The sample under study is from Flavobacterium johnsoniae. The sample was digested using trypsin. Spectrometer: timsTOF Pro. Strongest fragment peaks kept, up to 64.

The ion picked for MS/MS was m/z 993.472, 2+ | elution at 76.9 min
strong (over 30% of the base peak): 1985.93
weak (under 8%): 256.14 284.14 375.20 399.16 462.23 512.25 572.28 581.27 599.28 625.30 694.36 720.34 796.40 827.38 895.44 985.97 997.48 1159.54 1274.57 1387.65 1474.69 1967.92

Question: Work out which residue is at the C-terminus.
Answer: Residue: lysine (K).

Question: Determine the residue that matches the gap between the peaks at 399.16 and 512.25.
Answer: Between the peaks lies a gap of 113.09, matching leucine or isoleucine (L/I), for which the residue mass is 113.08.

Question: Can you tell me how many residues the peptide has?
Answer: A total of 17 residues.

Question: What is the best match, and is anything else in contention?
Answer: PWDLSIDYTGNVYSPMK
Probability: 99%

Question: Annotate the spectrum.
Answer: 1985.93 -> p | 512.25 -> b(4) | 599.28 -> b(5) | 1274.57 -> y(11) | 462.23 -> y(4) | 399.16 -> b(3) | 827.38 -> b(7) | 625.30 -> y(5) | 375.20 -> y(3) | 895.44 -> y(8) | 1474.69 -> y(13) | 1159.54 -> y(10) | 694.36 -> b(6)-H2O | 1387.65 -> y(12) | 284.14 -> b(2) | 581.27 -> b(5)-H2O | 256.14 -> a(2)